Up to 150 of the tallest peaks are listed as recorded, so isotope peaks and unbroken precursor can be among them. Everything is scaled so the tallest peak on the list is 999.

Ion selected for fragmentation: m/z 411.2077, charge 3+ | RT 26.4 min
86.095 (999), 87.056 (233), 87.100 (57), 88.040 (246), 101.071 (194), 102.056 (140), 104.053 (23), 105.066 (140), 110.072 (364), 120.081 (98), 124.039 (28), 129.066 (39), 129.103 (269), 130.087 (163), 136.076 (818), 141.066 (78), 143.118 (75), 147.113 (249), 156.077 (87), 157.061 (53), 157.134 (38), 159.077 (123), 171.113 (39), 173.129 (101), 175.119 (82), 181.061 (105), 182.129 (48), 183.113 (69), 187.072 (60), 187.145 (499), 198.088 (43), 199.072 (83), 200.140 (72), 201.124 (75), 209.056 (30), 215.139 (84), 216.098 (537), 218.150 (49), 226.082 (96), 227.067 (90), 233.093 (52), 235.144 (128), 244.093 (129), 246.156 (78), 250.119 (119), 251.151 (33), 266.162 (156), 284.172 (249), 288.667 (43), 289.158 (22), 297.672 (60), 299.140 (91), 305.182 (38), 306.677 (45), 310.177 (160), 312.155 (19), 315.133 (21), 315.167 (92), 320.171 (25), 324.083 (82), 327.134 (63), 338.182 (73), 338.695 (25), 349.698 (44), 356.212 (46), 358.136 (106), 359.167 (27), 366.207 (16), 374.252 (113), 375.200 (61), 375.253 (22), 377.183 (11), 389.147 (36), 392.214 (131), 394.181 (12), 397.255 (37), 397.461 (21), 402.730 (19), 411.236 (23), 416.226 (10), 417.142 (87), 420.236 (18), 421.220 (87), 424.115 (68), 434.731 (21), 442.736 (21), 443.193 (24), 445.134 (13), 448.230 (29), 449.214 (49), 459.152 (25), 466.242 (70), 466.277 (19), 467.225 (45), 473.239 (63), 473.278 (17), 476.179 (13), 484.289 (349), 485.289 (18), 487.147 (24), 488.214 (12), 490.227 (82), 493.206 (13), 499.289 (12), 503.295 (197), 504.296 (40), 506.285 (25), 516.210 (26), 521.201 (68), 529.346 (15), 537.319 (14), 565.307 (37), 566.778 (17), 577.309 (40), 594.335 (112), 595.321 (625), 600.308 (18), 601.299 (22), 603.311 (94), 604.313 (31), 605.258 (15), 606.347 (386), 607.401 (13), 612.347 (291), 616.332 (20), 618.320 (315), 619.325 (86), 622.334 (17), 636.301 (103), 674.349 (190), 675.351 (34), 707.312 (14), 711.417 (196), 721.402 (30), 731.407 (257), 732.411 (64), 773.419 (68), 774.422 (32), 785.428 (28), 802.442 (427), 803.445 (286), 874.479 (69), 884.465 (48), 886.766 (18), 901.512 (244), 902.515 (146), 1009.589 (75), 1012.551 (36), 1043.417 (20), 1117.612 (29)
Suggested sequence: NENYVQSLHK - near certain
Modifications: none | Elemental formula: C53H82N16O18 | Monoisotopic mass: 1230.5993 Da | Precursor mass error: +1.6 ppm | Backbone bonds with an ion: 8 of 9 | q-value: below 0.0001 | Observed mass: 1230.601 Da | Order taken from the database: N1-E2
Matched peaks:
- y_1, 147.113
- y_2, 284.172
- y_3, 397.255
- y_4, 484.289
- y_5, 612.347
- y_5++, 306.677
- y_6, 711.417
- y_6++, 356.212
- y_7, 874.479
- b_2, 244.093
- b_3, 358.136
- b_4, 521.201
- y_1-H2O, 129.103
- y_1-NH3, 130.087
- y_2-H2O, 266.162
- y_4-H2O, 466.277
- y_5-H2O, 594.335
- y_5-NH3, 595.321
- y_5-H2O++, 297.672
- b_2-H2O, 226.082
- b_2-NH3, 227.067
- a_1, 87.056
- a_2, 216.098
- a_4, 493.206
- LH internal, 251.151
- VQS internal, 315.167
- SLH-H2O internal, 320.171
- SLH internal, 338.182
- NYV internal, 377.183
- QSLH internal, 466.242
- imm(L/I), 86.095
- imm(Q), 101.071
- imm(E), 102.056
- imm(H), 110.072
- imm(Y), 136.076
- imm(L/I) isotope, 87.100
- y_4 isotope, 485.289
Another precursor seems to contribute: ISQVALDEARK (3+), giving b_2 201.124, y_3 374.252, b_5 499.289, y_4 503.295, y_5 618.320, y_6 731.407, y_7 802.442, y_8 901.512

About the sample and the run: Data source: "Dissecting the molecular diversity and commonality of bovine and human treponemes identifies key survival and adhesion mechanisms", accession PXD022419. Sample conditions: organism: Treponema phagedenis; material: cell pellet. Digestion enzyme: trypsin. Acquired on Q Exactive.